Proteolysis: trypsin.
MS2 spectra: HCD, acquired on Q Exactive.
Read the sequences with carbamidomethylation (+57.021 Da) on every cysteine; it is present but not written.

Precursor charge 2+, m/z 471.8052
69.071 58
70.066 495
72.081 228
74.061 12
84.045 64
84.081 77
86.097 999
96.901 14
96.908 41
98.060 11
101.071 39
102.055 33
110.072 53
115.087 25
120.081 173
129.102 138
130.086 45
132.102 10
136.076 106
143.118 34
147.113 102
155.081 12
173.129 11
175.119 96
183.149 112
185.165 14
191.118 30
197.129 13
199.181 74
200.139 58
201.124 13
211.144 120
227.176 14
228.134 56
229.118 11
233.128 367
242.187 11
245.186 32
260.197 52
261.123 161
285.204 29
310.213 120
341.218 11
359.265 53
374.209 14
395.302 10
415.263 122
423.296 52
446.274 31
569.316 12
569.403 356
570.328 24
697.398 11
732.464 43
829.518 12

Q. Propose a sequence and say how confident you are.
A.
1. IPYPIVLK (very strong, 99%)

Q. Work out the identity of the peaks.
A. 70.066 immonium P; 72.081 immonium V; 84.081 immonium K-NH3; 86.097 immonium L/I; 129.102 y1-H2O+; 130.086 y1-NH3+; 136.076 immonium Y; 147.113 y1+; 183.149 a2+; 211.144 b2+; 233.128 int PY-CO; 242.187 y2-H2O+; 260.197 y2+; 261.123 int PY; 285.204 y5++; 310.213 int PIV; 359.265 y3+; 374.209 b3+; 415.263 y7++; 423.296 int PIVL; 569.403 y5+; 570.328 int PYPIV; 732.464 y6+; 829.518 y7+

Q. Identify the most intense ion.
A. The peak at m/z 86.097 is the ion immonium L/I, which here means the immonium ion of leucine or isoleucine.

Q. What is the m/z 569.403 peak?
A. Ion y5+ is the peak at m/z 569.403: the last 5 residues (PIVLK), charge 1+.

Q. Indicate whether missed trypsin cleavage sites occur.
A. None.

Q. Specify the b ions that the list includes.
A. b2 and b3.